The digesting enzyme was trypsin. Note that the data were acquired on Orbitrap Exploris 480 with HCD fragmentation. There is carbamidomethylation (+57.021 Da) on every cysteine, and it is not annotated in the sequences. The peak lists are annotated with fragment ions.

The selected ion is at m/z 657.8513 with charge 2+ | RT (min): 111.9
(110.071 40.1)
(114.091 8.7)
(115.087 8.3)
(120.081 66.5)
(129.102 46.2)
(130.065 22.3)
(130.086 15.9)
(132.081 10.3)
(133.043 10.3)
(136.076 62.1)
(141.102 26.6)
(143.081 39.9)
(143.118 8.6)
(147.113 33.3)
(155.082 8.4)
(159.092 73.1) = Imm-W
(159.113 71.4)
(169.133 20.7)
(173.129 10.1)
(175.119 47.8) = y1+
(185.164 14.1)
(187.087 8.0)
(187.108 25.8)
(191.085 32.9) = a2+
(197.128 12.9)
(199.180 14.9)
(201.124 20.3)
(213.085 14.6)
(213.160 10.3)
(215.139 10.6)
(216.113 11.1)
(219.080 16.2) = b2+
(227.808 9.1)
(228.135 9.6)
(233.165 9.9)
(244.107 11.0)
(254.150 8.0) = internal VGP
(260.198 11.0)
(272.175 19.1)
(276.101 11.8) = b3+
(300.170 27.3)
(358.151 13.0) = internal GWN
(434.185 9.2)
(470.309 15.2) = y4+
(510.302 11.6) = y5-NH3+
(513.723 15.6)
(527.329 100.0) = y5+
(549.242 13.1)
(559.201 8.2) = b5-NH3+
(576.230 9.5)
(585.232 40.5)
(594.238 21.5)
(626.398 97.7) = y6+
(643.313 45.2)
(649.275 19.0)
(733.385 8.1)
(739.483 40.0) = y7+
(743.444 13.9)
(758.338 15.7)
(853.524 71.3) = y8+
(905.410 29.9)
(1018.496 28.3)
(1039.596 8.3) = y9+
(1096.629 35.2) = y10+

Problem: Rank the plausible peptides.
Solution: SMGWNLVGPVVR [99%]